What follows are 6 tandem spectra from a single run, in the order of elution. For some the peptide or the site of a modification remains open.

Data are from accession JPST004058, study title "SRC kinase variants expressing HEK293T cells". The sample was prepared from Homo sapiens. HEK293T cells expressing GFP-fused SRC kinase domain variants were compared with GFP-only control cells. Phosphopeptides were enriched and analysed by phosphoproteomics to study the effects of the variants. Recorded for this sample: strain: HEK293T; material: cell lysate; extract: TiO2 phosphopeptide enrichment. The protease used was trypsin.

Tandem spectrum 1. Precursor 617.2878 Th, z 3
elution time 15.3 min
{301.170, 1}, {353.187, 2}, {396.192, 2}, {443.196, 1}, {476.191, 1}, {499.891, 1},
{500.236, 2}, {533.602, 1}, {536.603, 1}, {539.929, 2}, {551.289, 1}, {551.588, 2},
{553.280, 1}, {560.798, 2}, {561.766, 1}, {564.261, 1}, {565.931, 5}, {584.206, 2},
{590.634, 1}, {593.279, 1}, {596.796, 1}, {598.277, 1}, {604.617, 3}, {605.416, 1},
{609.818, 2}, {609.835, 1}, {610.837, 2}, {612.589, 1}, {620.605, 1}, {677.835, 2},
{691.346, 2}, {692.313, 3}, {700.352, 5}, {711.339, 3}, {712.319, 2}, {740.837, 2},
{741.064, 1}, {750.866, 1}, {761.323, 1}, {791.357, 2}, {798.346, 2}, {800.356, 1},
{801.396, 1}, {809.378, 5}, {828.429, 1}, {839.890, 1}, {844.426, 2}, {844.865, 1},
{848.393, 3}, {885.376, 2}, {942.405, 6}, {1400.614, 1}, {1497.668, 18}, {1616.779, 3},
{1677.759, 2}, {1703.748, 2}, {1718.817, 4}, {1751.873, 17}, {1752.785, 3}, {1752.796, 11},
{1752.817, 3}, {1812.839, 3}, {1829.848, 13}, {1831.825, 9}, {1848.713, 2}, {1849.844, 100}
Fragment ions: 798.346 -> y7, 885.376 -> y8, 443.196 -> y8^2+, 942.405 -> y9, 1400.614 -> y14, 1497.668 -> y15, 848.393 -> y17^2+, 565.931 -> y17^3+, 1752.796 -> y18, 353.187 -> b4, 809.378 -> b9, 1703.748 -> b18, 844.426 -> y9-H3PO4, 700.352 -> y15-H3PO4^2+, 740.837 -> y15-NH3^2+, 750.866 -> y16-H3PO4^2+, 1677.759 -> y17-H2O, 839.890 -> y17-NH3^2+, 791.357 -> b9-H2O, 711.339 -> b16-H3PO4^2+, 800.356 -> b17-NH3^2+, 1849.844 -> precursor
Peptide matches:
* PGPTPSGTNVGSSGRS(+79.97)PSK - fair, 75%
* PGPTPSGTNVGSS(+79.97)GRSPSK - speculative, 10%
* PGPTPSGTNVGSSGRSPS(+79.97)K - speculative, 10%

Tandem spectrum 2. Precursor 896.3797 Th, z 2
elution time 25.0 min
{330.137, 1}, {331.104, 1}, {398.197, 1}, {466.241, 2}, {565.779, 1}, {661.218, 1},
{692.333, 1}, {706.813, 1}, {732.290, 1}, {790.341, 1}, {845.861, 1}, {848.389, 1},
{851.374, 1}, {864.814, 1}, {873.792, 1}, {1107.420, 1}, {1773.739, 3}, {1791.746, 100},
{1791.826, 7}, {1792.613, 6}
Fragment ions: 466.241 -> y4, 1107.420 -> y8, 845.861 -> y13^2+, 330.137 -> b3, 1791.746 -> precursor
Peptide matches:
* TNNIELHY(+79.97)C(+57.02)TGAYR - fair, 75%
* TNNIELHYC(+57.02)T(+79.97)GAYR - speculative, 10%

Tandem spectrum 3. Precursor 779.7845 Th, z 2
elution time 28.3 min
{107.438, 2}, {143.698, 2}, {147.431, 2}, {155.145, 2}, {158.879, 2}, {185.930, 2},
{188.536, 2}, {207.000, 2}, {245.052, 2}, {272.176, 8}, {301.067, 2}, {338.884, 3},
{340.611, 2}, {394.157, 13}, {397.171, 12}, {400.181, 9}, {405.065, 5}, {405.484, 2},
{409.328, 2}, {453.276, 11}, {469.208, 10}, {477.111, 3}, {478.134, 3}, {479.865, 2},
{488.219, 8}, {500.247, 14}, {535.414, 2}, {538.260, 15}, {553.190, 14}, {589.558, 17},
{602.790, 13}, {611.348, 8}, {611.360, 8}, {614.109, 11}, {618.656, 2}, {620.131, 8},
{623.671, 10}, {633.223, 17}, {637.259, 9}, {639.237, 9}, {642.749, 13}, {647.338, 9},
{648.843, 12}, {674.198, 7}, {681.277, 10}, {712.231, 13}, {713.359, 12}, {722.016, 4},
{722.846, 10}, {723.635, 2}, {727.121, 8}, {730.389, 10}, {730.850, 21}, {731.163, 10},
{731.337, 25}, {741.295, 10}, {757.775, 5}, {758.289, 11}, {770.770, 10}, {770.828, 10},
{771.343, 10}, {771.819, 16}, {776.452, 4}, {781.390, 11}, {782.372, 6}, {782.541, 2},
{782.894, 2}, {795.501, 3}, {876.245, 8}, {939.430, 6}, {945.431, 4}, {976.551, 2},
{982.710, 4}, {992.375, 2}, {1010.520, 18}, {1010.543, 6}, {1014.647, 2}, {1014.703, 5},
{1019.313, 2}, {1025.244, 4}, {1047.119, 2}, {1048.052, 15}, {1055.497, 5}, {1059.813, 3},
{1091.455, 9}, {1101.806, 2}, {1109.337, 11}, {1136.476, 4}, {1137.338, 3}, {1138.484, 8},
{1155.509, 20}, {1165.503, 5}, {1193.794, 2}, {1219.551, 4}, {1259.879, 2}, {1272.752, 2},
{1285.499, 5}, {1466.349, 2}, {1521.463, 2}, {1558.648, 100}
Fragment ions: 939.430 -> y7, 1155.509 -> y9, 620.131 -> b4, 1137.338 -> b8, 647.338 -> y5-NH3, 1138.484 -> y9-NH3, 477.111 -> a3, 1109.337 -> a8, 770.770 -> precursor-H2O^2+
Peptide matches:
* Y(+79.97)C(+57.02)TDC(+57.02)DEIQFK - good, 90%
Molecular formula: C62H92N15O26PS2 | Calculated mass: 1557.5517 Da | Error: +1.8 ppm

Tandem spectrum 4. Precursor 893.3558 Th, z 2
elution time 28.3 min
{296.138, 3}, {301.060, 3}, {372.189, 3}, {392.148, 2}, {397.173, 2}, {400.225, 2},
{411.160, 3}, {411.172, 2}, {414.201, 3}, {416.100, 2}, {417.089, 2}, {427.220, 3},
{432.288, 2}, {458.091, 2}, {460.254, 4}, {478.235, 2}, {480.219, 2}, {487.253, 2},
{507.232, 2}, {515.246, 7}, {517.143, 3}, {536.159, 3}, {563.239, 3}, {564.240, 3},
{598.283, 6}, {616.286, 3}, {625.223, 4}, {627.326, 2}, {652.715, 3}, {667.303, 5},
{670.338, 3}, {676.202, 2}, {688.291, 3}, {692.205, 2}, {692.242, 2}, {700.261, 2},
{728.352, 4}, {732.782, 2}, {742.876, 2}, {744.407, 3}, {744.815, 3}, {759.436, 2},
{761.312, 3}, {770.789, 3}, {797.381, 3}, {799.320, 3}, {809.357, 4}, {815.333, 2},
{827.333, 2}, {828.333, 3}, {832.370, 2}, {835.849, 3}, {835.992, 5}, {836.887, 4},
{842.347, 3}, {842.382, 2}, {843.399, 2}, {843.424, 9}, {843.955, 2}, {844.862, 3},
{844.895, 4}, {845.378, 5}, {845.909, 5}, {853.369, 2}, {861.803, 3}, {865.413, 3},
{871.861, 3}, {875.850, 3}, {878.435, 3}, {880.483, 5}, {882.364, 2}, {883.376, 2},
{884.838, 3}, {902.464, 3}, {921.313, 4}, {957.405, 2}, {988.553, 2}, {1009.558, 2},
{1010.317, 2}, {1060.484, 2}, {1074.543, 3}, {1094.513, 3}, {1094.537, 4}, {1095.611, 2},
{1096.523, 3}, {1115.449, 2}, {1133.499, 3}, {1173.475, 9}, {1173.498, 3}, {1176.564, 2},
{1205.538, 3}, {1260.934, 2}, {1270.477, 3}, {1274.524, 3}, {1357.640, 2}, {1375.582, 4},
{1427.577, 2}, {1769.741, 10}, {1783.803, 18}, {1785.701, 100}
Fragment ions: 432.288 -> y4, 878.435 -> y8, 1094.513 -> y10, 301.060 -> b2, 692.205 -> b5, 1205.538 -> y11-H2O, 884.838 -> precursor-NH3^2+
Peptide matches:
* GY(+79.97)DFESETDTETIAK - good, 90%
Molecular formula: C73H109N16O34P | Calculated mass: 1784.7030 Da | Error: -3.3 ppm

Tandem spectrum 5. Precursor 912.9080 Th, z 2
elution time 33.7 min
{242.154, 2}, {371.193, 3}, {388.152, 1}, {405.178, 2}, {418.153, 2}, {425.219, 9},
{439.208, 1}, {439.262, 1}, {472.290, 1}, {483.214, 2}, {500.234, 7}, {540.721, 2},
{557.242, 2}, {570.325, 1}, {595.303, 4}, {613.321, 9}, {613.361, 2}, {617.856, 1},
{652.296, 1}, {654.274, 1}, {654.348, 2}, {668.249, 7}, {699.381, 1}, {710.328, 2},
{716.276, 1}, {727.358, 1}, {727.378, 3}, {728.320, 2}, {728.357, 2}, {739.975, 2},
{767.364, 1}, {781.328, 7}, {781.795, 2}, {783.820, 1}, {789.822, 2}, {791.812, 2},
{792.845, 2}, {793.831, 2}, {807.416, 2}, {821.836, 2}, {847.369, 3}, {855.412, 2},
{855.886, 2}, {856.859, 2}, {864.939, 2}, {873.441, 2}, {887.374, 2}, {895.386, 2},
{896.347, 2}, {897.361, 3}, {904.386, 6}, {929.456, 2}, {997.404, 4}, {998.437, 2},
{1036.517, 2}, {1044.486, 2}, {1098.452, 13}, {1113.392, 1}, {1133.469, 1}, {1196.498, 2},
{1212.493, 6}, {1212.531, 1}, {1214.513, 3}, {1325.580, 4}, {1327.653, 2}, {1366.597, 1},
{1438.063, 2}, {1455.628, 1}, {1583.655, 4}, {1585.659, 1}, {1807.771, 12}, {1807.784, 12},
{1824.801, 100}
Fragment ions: 425.219 -> y3, 668.249 -> y4, 781.328 -> y5, 896.347 -> y6, 997.404 -> y7, 1098.452 -> y8, 1212.493 -> y9, 1325.580 -> y10, 1583.655 -> y12, 242.154 -> b2, 371.193 -> b3, 500.234 -> b4, 613.321 -> b5, 727.358 -> b6, 929.456 -> b8, 1044.486 -> b9, 540.721 -> y8-H2O^2+, 783.820 -> y12-NH3^2+, 847.369 -> y13-H2O^2+, 483.214 -> b4-NH3, 595.303 -> b5-H2O, 710.328 -> b6-NH3, 904.386 -> precursor-NH3^2+, 1824.801 -> precursor
Peptide matches:
* LQEELNTTDLY(+79.97)SYR - fair, 70%
* LQEELNTTDLYSY(+79.97)R - speculative, 30%

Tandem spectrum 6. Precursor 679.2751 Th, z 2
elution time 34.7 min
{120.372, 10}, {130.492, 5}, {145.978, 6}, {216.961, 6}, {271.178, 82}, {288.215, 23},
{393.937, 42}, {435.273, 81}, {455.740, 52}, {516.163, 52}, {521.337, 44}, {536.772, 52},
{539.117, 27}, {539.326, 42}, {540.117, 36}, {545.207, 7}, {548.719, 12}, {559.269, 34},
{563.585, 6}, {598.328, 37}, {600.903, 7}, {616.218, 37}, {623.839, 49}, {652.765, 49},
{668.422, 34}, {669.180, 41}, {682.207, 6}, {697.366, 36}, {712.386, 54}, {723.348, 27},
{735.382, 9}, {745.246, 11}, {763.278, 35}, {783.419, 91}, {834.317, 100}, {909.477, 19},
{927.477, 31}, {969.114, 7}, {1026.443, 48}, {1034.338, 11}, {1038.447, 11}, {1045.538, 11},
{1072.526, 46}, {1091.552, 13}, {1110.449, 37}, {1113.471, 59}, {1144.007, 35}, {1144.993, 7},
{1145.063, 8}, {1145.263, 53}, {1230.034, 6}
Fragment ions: 435.273 -> y3, 598.328 -> y4, 712.386 -> y5, 783.419 -> y6, 1026.443 -> y7, 1113.471 -> y8, 271.178 -> y2-NH3, 548.719 -> y8-NH3^2+
Peptide matches:
* EDSY(+79.97)ANYFIR - firm, 98%
Molecular formula: C58H81N14O22P | Calculated mass: 1356.5387 Da | Error: -2.3 ppm